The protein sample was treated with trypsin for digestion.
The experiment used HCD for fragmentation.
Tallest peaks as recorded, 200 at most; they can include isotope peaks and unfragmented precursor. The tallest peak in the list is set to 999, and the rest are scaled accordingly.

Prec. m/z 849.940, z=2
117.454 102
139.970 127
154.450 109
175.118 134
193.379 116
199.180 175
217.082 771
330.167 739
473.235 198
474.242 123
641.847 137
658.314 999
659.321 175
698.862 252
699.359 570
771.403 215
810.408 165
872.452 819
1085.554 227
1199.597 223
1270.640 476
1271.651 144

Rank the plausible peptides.
1. SELVANNVTLPAGEQ[Deamidated]R, 99%

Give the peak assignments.
y1 = 175.118, b2 = 217.082, b3 = 330.167, y6 = 658.314, y6+i = 659.321, y7 = 771.403, b8-NH3 = 810.408, y8 = 872.452, y10 = 1085.554, y11 = 1199.597, y12 = 1270.640, y12+i = 1271.651